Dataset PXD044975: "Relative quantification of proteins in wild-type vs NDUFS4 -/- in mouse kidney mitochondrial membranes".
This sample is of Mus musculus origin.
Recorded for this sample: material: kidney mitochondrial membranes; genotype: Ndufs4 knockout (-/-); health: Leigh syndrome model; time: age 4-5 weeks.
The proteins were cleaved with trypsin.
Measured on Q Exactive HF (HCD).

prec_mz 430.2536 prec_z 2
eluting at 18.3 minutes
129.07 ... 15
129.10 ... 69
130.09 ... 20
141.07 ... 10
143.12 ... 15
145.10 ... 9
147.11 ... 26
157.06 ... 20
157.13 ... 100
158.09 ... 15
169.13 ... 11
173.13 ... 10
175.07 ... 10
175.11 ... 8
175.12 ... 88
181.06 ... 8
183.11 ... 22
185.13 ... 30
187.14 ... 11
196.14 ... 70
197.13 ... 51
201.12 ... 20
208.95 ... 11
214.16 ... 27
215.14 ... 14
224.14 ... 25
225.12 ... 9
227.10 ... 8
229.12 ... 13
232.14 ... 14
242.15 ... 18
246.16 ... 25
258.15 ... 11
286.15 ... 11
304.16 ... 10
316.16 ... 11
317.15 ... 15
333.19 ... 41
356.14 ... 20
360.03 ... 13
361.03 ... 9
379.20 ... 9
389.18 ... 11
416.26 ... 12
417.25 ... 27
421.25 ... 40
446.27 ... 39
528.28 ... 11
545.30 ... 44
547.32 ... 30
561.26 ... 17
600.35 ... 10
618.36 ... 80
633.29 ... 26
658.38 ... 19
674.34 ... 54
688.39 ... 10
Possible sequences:
1. QLATLTGR	firm, 99%
Molecular formula: C36H66N12O12; Explained intensity: 32%; Bonds covered: 6 of 7; Organism: Mus musculus; Residues the ladder does not order: Q1-L2
Explained peaks: 175.12 is y(1), 232.14 is y(2), 333.19 is y(3), 446.27 is y(4), 547.32 is y(5), 618.36 is y(6), 242.15 is b(2), 158.09 is y(1)-NH3, 316.16 is y(3)-NH3, 224.14 is b(2)-H2O, 225.12 is b(2)-NH3, 214.16 is a(2), 421.25 is precursor-H2O^2